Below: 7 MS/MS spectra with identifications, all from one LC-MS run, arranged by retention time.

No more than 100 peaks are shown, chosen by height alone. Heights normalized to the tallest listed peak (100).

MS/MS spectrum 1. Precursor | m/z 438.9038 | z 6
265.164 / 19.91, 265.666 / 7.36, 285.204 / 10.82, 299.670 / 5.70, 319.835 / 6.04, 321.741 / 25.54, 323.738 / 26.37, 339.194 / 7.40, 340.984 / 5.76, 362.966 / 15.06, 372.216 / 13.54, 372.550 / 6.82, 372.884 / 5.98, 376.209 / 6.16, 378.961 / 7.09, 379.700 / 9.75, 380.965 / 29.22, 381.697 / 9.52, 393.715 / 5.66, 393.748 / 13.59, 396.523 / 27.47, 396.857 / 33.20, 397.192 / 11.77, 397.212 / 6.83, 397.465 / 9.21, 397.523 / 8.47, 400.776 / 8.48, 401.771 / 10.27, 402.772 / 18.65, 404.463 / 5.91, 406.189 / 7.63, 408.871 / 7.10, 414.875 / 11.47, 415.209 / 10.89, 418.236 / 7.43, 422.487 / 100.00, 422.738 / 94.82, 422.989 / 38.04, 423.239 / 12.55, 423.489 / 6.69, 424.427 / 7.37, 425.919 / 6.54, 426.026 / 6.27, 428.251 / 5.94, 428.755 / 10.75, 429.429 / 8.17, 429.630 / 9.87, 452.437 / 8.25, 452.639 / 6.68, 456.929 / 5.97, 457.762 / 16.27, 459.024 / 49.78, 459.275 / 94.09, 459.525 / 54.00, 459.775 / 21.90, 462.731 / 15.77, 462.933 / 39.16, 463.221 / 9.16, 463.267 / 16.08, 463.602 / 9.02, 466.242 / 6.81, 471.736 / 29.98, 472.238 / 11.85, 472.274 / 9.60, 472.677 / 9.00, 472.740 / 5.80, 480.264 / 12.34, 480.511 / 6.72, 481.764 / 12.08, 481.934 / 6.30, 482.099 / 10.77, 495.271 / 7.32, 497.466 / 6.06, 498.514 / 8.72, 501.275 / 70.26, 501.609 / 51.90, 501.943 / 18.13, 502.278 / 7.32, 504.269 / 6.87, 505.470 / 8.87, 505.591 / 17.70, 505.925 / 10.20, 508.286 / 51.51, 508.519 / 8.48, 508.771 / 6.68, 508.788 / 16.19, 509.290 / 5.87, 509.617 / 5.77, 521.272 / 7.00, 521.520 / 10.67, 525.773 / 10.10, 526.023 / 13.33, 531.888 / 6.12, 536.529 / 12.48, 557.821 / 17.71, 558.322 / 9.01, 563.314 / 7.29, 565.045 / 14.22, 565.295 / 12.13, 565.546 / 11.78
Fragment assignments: 501.275 = y_13^3, 501.609 = y_13^3 M+1, 508.286 = y_8^2, 462.933 = y_12^3, 471.736 = b_8^2, 265.164 = y_4^2, 501.943 = y_13^3 M+2, 557.821 = y_9^2, 505.591 = b_14^3, 457.762 = y_7^2, 508.788 = y_8^2 M+1, 463.267 = y_12^3 M+1, 462.731 = b_8-H2O^2, 372.216 = y_9^3, 472.238 = b_8^2 M+1, 414.875 = b_11^3, 415.209 = b_11^3 M+1, 285.204 = b_2, 505.925 = b_14^3 M+1, 463.221 = b_8-NH3^2, 463.602 = y_12^3 M+2, 558.322 = y_9^2 M+1, 339.194 = y_8^3, 265.666 = y_4^2 M+1, 502.278 = y_13^3 M+3, 372.550 = y_9^3 M+1, 372.884 = y_9^3 M+2, 509.290 = y_8^2 M+2, 472.740 = b_8^2 M+2, 299.670 = b_5^2, 393.715 = y_6^2
Putative peptide: RKSPENTEGKDGSKVTKQEPTRR [very likely]
Matched intensity: 33% | Backbone bonds with an ion: 10 of 22 | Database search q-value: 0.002 | Protein's organism: Homo sapiens | Observed mass: 2627.379 Da | Residues whose order the peaks leave open: R1-K2, S3-E5, N6-E8, G9-K10, G12-K14, Q18-E19, P20-R23

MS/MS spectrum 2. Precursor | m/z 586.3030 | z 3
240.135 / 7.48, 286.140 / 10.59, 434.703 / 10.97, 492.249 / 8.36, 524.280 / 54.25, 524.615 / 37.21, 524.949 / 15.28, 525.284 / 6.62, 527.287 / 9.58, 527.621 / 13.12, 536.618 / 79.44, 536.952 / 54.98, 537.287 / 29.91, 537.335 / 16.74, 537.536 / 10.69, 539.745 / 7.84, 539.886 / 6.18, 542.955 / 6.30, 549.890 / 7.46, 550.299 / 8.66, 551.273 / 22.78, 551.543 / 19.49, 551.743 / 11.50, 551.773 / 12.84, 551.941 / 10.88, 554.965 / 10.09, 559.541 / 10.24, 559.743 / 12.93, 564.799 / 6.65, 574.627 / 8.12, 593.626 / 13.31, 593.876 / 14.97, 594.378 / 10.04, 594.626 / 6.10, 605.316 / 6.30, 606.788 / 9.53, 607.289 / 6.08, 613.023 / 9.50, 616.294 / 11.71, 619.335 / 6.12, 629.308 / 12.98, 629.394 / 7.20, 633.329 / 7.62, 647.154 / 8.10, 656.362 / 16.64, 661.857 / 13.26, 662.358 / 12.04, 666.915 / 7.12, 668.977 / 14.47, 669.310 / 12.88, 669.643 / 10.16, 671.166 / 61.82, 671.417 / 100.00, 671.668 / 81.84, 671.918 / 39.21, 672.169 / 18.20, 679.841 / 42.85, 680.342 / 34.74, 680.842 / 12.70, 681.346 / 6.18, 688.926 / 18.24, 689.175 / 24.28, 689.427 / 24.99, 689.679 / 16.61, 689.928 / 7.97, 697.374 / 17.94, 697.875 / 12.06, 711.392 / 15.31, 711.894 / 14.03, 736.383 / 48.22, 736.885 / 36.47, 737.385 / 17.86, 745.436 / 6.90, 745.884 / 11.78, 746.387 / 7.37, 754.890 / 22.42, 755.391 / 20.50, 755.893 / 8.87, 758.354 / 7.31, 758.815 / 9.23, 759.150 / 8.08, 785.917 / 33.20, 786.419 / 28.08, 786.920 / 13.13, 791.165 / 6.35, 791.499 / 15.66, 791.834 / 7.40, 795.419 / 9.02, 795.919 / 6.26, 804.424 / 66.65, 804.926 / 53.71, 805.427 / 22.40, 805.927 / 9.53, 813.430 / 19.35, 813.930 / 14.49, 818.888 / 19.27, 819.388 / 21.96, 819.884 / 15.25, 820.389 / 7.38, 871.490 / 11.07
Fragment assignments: 804.424 = b_14^2, 524.280 = y_13^3, 804.926 = b_14^2 M+1, 736.383 = y_12^2, 679.841 = y_11^2, 524.615 = y_13^3 M+1, 736.885 = y_12^2 M+1, 680.342 = y_11^2 M+1, 785.917 = y_13^2, 786.419 = y_13^2 M+1, 551.273 = y_9^2, 754.890 = b_13^2, 805.427 = b_14^2 M+2, 755.391 = b_13^2 M+1, 697.374 = b_12^2, 737.385 = y_12^2 M+2, 656.362 = b_6, 524.949 = y_13^3 M+2, 786.920 = y_13^2 M+2, 629.308 = y_5, 551.773 = y_9^2 M+1, 680.842 = y_11^2 M+2, 697.875 = b_12^2 M+1, 745.884 = b_13-H2O^2, 871.490 = b_8, 434.703 = y_7-H2O^2, 286.140 = b_3, 606.788 = y_10-H2O^2, 805.927 = b_14^2 M+3, 795.419 = b_14-H2O^2, 755.893 = b_13^2 M+2, 492.249 = y_4, 633.329 = b_11^2, 746.387 = b_13-H2O^2 M+1, 758.354 = y_6, 564.799 = b_10^2, 525.284 = y_13^3 M+3, 795.919 = b_14-H2O^2 M+1, 681.346 = y_11^2 M+3, 607.289 = y_10-H2O^2 M+1
Putative peptide: GEVIKESKQEHKDVM [near certain]
Matched intensity: 43% | Backbone bonds with an ion: 11 of 14 | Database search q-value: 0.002 | Protein's organism: Homo sapiens | Observed mass: 1755.887 Da | Residues whose order the peaks leave open: G1-E2, K5-E6, S7-K8

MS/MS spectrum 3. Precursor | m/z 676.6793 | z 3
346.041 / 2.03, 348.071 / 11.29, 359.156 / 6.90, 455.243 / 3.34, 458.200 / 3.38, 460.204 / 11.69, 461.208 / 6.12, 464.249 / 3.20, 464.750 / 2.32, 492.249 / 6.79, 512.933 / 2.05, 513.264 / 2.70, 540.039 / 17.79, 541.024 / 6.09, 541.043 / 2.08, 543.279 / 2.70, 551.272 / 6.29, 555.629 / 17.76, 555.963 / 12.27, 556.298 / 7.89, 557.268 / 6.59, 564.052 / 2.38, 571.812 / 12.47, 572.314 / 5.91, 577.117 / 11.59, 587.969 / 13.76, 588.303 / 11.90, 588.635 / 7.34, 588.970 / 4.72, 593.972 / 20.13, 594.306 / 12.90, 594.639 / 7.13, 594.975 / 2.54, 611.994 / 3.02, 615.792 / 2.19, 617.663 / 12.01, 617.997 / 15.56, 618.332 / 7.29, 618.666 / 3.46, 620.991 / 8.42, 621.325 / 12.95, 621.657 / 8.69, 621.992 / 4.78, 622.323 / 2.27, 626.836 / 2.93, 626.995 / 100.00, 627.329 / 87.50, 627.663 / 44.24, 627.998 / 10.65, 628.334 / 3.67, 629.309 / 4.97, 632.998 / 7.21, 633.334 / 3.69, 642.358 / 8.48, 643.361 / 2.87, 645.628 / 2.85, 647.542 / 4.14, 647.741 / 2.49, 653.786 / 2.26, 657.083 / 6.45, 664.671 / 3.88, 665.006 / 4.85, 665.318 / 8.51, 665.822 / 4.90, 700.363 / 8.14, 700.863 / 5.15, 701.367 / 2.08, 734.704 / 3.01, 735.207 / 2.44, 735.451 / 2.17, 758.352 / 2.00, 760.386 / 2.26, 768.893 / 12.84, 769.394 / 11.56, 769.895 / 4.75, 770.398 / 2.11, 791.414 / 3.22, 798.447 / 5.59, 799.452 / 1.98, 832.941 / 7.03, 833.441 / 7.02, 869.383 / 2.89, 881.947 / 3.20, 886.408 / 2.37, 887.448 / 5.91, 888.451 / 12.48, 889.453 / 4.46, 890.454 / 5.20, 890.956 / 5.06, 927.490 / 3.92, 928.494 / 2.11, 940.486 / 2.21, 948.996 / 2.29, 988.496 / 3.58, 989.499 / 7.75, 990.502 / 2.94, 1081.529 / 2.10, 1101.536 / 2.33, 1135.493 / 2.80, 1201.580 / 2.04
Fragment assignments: 768.893 = b_13^2, 571.812 = b_10^2, 769.394 = b_13^2 M+1, 700.363 = b_12^2, 832.941 = b_14^2, 833.441 = b_14^2 M+1, 492.249 = y_4, 557.268 = b_5, 551.272 = y_9^2, 572.314 = b_10^2 M+1, 798.447 = b_7, 890.454 = b_15^2, 700.863 = b_12^2 M+1, 890.956 = b_15^2 M+1, 629.309 = y_5, 769.895 = b_13^2 M+2, 927.490 = b_8, 458.200 = b_4, 455.243 = b_8-H2O^2, 881.947 = b_15-NH3^2, 464.249 = b_8^2, 626.836 = b_11-H2O^2, 869.383 = y_7-NH3, 886.408 = y_7, 1101.536 = y_9, 464.750 = b_8^2 M+1, 760.386 = b_13-NH3^2, 615.792 = y_10^2, 928.494 = b_8 M+1, 770.398 = b_13^2 M+3, 701.367 = b_12^2 M+2, 758.352 = y_6, 799.452 = b_7 M+1
Putative peptide: RDGEVIKESKQEHKDVM [near certain]
Matched intensity: 20% | Backbone bonds with an ion: 10 of 16 | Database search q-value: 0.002 | Protein's organism: Homo sapiens | Observed mass: 2027.016 Da | Residues whose order the peaks leave open: R1-E4, I6-K7, S9-K10, V16-M17

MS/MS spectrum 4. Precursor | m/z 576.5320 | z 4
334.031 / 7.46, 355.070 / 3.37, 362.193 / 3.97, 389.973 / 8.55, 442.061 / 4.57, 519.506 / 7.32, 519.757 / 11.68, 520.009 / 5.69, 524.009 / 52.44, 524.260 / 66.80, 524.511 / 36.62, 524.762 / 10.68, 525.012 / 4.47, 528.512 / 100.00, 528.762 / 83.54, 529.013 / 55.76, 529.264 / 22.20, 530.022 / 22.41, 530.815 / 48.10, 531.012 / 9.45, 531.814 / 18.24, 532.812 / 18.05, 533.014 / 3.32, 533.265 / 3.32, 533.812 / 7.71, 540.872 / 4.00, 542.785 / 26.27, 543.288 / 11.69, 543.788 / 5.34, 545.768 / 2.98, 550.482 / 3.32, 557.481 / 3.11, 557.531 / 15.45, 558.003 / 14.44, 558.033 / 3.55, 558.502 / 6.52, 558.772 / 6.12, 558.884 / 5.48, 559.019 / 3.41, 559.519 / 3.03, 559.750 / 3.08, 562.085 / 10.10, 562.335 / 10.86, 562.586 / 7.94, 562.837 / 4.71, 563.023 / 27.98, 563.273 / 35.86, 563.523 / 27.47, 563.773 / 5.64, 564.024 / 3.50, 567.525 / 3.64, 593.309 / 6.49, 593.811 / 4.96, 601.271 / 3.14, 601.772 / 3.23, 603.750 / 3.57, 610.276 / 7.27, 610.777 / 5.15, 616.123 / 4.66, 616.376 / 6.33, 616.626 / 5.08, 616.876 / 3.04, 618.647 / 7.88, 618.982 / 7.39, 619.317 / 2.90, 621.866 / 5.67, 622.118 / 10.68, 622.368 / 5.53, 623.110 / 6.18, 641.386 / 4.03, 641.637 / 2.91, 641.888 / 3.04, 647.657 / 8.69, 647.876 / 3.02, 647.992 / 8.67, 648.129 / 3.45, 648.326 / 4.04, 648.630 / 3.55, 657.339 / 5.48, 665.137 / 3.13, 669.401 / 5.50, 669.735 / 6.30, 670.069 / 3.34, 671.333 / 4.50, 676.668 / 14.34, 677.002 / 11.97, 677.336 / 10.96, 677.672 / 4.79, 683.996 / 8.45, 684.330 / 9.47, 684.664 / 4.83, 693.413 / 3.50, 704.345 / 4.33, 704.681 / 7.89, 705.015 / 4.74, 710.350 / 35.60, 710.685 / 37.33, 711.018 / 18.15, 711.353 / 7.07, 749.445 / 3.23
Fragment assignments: 710.685 = y_21^3 M+1, 710.350 = y_21^3, 542.785 = y_10^2, 711.018 = y_21^3 M+2, 676.668 = y_20^3, 677.002 = y_20^3 M+1, 543.288 = y_10^2 M+1, 677.336 = y_20^3 M+2, 647.657 = y_19^3, 647.992 = y_19^3 M+1, 618.647 = y_18^3, 618.982 = y_18^3 M+1, 610.276 = b_13^2, 711.353 = y_21^3 M+3, 593.309 = y_11^2, 657.339 = y_13^2, 543.788 = y_10^2 M+2, 610.777 = b_13^2 M+1, 593.811 = y_11^2 M+1, 677.672 = y_20^3 M+3, 648.326 = y_19^3 M+2, 362.193 = y_10^3, 533.265 = y_21^4 M+1, 533.014 = y_21^4, 601.772 = b_13-H2O^2 M+1, 601.271 = b_13-H2O^2, 559.750 = b_12^2, 619.317 = y_18^3 M+2
Putative peptide: SSTSSPKAEDGATPSPSNETPKK [very likely]
Matched intensity: 22% | Backbone bonds with an ion: 7 of 22 | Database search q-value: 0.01 | Protein's organism: Homo sapiens | Observed mass: 2302.099 Da | Residues whose order the peaks leave open: P6-D10, G11-A12, P14-K23

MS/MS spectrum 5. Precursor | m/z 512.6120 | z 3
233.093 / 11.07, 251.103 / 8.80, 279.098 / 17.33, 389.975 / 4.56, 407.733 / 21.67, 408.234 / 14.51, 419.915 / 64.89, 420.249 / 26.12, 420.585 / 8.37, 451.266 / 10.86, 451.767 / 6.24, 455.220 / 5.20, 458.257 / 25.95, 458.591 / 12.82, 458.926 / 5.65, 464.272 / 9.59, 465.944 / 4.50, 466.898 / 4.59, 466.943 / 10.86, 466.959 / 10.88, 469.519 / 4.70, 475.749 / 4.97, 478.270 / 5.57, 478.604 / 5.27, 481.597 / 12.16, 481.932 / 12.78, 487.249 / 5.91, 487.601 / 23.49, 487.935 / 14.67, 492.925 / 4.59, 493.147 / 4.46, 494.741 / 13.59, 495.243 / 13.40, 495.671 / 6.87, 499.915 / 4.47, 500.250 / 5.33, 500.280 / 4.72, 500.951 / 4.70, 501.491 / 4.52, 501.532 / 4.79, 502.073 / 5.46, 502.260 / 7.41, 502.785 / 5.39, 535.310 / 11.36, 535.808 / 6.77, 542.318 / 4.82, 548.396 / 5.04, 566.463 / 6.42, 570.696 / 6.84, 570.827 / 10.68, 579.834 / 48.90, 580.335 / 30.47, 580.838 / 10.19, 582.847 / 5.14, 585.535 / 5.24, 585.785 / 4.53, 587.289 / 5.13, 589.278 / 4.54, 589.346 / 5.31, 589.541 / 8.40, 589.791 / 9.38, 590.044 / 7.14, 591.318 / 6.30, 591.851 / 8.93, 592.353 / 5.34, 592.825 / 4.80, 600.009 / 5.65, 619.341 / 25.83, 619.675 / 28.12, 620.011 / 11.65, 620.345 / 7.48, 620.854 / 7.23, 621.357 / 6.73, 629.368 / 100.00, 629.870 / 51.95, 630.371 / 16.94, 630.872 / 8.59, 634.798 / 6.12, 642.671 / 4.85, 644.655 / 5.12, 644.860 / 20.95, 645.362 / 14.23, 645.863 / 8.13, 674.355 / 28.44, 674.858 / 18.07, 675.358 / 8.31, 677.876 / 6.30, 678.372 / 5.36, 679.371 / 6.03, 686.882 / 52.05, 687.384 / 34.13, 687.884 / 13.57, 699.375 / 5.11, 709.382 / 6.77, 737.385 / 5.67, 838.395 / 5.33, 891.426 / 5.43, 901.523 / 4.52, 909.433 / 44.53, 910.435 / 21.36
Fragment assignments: 629.368 = y_11^2, 419.915 = y_11^3, 686.882 = y_12^2, 629.870 = y_11^2 M+1, 579.834 = y_10^2, 687.384 = y_12^2 M+1, 580.335 = y_10^2 M+1, 674.355 = b_11^2, 420.249 = y_11^3 M+1, 458.257 = y_12^3, 674.858 = b_11^2 M+1, 279.098 = b_2, 630.371 = y_11^2 M+2, 687.884 = y_12^2 M+2, 458.591 = y_12^3 M+1, 451.266 = y_8^2, 570.827 = y_10-H2O^2, 580.838 = y_10^2 M+2, 251.103 = a_2, 630.872 = y_11^2 M+3, 420.585 = y_11^3 M+2, 675.358 = b_11^2 M+2, 677.876 = y_12-H2O^2, 451.767 = y_8^2 M+1, 458.926 = y_12^3 M+2, 678.372 = y_12-H2O^2 M+1, 901.523 = y_8
Putative peptide: YDVEKNNSRIKLG [very likely]
Matched intensity: 49% | Backbone bonds with an ion: 5 of 12 | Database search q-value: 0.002 | Observed mass: 1534.814 Da | Residues whose order the peaks leave open: E4-K5, N6-K11, L12-G13

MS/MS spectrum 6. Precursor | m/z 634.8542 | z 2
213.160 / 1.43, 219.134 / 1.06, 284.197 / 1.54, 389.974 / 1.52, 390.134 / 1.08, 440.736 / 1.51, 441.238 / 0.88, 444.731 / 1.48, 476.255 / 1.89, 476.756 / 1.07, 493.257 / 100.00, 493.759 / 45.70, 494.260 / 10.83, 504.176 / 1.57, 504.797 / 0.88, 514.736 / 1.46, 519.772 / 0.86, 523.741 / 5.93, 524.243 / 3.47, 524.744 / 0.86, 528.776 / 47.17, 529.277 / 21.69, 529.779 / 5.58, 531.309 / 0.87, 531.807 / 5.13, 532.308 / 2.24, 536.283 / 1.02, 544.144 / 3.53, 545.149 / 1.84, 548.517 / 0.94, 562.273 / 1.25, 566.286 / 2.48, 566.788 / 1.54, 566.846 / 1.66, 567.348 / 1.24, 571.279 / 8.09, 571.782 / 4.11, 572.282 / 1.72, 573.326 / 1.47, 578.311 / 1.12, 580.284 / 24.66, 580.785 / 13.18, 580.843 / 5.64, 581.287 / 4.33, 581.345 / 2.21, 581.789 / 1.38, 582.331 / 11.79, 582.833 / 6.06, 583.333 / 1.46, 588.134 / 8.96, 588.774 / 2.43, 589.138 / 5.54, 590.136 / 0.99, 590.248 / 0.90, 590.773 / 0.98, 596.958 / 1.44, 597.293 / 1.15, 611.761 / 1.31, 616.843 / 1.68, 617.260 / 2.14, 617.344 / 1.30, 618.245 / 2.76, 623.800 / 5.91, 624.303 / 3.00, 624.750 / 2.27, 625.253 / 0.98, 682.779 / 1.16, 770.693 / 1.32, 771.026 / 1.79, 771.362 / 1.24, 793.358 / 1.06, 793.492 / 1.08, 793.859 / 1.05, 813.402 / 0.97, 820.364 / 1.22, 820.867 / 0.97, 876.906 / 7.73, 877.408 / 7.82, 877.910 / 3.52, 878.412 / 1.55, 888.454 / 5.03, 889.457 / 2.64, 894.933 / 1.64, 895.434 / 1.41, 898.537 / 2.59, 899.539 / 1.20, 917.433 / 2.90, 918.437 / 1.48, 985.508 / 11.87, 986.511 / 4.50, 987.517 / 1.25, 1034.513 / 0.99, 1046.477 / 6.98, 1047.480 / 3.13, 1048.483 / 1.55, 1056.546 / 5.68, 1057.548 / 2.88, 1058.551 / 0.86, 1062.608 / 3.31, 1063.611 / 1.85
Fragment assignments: 493.257 = y_10^2, 528.776 = y_11^2, 493.759 = y_10^2 M+1, 529.277 = y_11^2 M+1, 985.508 = y_10, 582.331 = b_12^2, 494.260 = y_10^2 M+2, 582.833 = b_12^2 M+1, 1056.546 = y_11, 529.779 = y_11^2 M+2, 531.807 = b_11^2, 888.454 = y_9, 986.511 = y_10 M+1, 1062.608 = b_11, 1057.548 = y_11 M+1, 889.457 = y_9 M+1, 532.308 = b_11^2 M+1, 1063.611 = b_11 M+1, 284.197 = b_3, 444.731 = y_9^2, 573.326 = b_12-H2O^2, 583.333 = b_12^2 M+2, 213.160 = b_2, 987.517 = y_10 M+2, 578.311 = y_12^2, 1058.551 = y_11 M+2, 519.772 = y_11-H2O^2
Putative peptide: IVAPPGGRSNITS [near certain]
Matched intensity: 60% | Backbone bonds with an ion: 6 of 12 | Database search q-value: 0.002 | Observed mass: 1267.694 Da | Residues whose order the peaks leave open: P5-I11

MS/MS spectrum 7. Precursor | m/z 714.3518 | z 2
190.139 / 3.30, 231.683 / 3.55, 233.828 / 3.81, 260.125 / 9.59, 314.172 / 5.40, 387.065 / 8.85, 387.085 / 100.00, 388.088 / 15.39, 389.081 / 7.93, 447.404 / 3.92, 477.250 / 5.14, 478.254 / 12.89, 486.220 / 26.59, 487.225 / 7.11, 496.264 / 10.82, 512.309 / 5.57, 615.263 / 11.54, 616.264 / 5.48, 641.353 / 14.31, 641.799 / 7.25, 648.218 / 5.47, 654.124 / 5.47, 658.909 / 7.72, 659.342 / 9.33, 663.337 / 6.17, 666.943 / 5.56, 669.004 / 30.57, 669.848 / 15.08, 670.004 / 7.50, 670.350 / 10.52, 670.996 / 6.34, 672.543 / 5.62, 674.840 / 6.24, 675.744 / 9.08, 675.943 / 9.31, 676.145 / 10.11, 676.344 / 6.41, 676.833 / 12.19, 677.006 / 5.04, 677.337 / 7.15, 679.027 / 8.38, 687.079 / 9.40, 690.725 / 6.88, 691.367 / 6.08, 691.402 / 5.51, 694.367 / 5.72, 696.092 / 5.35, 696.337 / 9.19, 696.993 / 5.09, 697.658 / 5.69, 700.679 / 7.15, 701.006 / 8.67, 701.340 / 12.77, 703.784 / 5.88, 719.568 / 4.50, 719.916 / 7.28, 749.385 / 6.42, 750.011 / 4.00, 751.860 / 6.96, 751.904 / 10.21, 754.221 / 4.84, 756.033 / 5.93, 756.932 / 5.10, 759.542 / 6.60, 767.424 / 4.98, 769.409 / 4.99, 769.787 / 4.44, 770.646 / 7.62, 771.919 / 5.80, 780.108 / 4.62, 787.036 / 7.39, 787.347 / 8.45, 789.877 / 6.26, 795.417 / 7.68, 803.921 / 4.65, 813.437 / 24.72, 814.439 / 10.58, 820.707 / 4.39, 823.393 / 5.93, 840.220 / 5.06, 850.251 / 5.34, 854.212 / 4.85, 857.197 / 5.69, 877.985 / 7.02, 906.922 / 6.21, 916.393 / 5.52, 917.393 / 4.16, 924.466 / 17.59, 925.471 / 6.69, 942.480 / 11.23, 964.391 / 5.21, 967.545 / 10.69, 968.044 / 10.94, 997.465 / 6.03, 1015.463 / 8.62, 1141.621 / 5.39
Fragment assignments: 486.220 = y_5, 813.437 = b_8, 924.466 = b_9-H2O, 641.353 = b_6, 615.263 = y_6, 942.480 = b_9, 814.439 = b_8 M+1, 260.125 = y_3, 1015.463 = y_10, 787.347 = y_8, 487.225 = y_5 M+1, 925.471 = b_9-H2O M+1, 512.309 = b_5, 916.393 = y_9, 616.264 = y_6 M+1, 314.172 = b_3, 917.393 = y_9 M+1
Putative peptide: (ac)-ATVVVEATEPEPSG [near certain]
Matched intensity: 22% | Backbone bonds with an ion: 7 of 13 | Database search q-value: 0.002 | Protein's organism: Homo sapiens | Observed mass: 1426.689 Da | Residues whose order the peaks leave open: A1-V3, A7-T8, P10-E11, P12-G14

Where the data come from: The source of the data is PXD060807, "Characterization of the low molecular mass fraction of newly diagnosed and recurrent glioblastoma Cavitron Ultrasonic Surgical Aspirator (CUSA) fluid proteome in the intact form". The specimen is from Homo sapiens. Pilot peptidomic study of the low molecular mass (<10 kDa) fraction of ultrasonic surgical aspirator (CUSA) fluid from newly diagnosed and recurrent glioblastoma. Fluid was pooled by tumor state and collection zone: tumor core, the 5-ALA fluorescent periphery and the non-fluorescent periphery. Each of the six pools was analysed intact by LC-MS in technical triplicate. No enzymatic digestion preceded the measurement of these peptides. Spectra were acquired on LTQ Orbitrap Elite.